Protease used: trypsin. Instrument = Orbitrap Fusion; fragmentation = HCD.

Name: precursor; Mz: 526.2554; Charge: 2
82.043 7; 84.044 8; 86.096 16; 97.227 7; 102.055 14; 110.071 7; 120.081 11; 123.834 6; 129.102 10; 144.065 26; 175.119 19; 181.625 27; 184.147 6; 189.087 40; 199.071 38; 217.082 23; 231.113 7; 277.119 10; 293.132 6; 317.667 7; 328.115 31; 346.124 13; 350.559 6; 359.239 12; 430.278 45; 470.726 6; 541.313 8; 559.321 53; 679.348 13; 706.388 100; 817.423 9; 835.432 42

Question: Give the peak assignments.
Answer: y1 = 175.119; y3 = 359.239; y4 = 430.278; y5 = 559.321; y6 = 706.388; y7 = 835.432; b2 = 217.082; b3 = 346.124; y5-H2O = 541.313; y7-H2O = 817.423; b2-H2O = 199.071; b3-H2O = 328.115; a2 = 189.087; EF internal = 277.119; imm. E-H2O = 84.044; imm. L/I = 86.096; imm. E = 102.055; imm. F = 120.081

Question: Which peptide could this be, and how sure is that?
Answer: DTEFEAALR
Confidence: 0.99

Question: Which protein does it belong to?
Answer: Sugar transporter ERD6-like 7 (At2g48020, P93051), residues 213 to 221; the same sequence is also encoded elsewhere (other genes: 2).

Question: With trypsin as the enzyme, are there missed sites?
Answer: Missed cleavages: none.

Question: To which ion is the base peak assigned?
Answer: You are looking at y6 at m/z 706.388, which corresponds to the last 6 residues (FEAALR), charge 1+.